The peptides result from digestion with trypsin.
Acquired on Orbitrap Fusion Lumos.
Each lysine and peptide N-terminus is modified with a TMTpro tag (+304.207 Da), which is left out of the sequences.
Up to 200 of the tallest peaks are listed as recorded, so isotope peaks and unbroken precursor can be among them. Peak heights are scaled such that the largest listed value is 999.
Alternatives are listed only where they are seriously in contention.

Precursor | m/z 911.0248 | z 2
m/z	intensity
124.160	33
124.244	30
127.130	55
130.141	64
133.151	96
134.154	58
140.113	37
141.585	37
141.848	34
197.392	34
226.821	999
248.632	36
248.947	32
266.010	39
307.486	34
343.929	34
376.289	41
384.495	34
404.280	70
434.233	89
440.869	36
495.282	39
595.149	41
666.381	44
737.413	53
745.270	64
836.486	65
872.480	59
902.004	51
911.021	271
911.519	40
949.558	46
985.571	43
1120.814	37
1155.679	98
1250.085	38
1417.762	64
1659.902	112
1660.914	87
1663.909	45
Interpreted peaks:
911.021 → p^2
1155.679 → y11
133.151 → reporter
434.233 → y4
404.280 → b1
836.486 → b5
130.141 → reporter
1417.762 → y13
872.480 → y8
134.154 → reporter
127.130 → reporter
737.413 → b4
902.004 → p-18^2
949.558 → b6
666.381 → b3
985.571 → y9
376.289 → a1
911.519 → p^2 iso1
Putative peptide: VFDAVLPLLN[Deamidated]TSAR, 85% / something unlisted, 15%
Elemental formula: C77[13C]7H138N18[15N]2O24 | Theoretical neutral mass: 1820.0368 Da | Precursor error: -1.0 ppm | Bonds covered: 6 of 13 | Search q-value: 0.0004 | Measured neutral mass: 1820.035 Da | Order not shown by the fragments: F2-D3, P7-N10, T11-R14